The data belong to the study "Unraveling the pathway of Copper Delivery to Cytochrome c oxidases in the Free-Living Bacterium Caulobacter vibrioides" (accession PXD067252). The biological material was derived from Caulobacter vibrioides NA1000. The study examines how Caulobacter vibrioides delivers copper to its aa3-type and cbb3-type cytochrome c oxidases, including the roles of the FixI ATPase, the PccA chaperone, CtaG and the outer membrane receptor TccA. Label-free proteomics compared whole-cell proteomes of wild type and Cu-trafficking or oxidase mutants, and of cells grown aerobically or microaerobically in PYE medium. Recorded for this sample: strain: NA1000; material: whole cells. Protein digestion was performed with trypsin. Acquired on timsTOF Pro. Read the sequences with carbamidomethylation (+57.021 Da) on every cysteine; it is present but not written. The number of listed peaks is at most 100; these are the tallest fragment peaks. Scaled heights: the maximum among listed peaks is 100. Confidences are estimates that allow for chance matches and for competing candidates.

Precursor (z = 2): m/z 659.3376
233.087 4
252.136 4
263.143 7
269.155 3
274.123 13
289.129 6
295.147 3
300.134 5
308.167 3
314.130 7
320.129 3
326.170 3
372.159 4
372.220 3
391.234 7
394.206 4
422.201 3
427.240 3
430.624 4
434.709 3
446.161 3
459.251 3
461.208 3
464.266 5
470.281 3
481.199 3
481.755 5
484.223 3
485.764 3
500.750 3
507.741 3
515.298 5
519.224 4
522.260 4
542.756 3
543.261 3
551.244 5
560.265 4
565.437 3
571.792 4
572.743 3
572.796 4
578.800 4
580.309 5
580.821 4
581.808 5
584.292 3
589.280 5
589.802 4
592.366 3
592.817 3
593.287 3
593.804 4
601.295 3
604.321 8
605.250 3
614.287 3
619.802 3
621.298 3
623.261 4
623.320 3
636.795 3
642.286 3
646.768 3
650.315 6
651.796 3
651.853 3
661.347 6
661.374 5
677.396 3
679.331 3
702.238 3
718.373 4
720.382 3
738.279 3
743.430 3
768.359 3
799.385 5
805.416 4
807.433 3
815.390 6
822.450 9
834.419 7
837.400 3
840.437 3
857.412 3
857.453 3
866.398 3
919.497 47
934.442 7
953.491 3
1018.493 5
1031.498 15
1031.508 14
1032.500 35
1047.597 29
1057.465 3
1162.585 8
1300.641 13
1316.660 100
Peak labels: 391.234 y3, 394.206 y7-H2O 2+, 507.741 y9-NH3 2+, 571.792 y10-NH3 2+, 580.309 y10 2+, 679.331 b7-H2O, 718.373 y6, 805.416 y7, 934.442 y8, 1031.508 y9
ID: ASKPESPTEPFK
Match probability: 90%
Modifications: none
Formula: C59H92N14O20
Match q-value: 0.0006
Protein match: Cobaltochelatase subunit CobT (CCNA_00708, A0A0H3C7M1)
Residues: 2-13
Species: Caulobacter vibrioides
Observed mass: 1316.661 Da
Order not fixed by the main ion series: A1-S2, P7-E9, P10-K12